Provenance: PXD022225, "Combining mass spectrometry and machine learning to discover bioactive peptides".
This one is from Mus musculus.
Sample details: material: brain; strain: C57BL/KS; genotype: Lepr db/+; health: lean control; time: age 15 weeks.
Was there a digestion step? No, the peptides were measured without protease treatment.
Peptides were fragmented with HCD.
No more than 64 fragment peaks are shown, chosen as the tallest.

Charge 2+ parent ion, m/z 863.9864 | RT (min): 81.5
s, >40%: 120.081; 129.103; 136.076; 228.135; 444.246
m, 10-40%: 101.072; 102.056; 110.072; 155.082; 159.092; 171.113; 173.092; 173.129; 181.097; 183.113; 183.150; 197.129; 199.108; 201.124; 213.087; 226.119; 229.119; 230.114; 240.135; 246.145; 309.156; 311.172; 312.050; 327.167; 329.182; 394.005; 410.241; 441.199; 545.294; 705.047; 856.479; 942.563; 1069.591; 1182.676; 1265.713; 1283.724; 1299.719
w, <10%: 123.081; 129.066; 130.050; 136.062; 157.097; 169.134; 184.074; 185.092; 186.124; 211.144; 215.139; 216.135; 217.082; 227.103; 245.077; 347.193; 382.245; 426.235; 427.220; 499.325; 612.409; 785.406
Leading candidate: AGVTVDELGKVLTPTQV
How sure: 0.99
Modified residues: none | Elemental formula: C76H131N19O26 | Bond coverage: 10 of 16 | Protein's organism: Mus musculus | Precursor neutral mass: 1725.958 Da
Matched peaks: 101.072 [a2], 102.056 [imm(E)], 129.066 [b2], 228.135 [b3], 229.119 [y2-17], 246.145 [y2], 309.156 [int PTQ-18], 311.172 [b4-18], 327.167 [int PTQ], 329.182 [b4], 347.193 [y3], 410.241 [b5-18], 426.235 [y4-18], 427.220 [y4-17], 444.246 [y4], 545.294 [y5], 785.406 [b8], 942.563 [y9], 1069.591 [b11], 1182.676 [b12], 1265.713 [b13-18], 1283.724 [b13], 1299.719 [y12]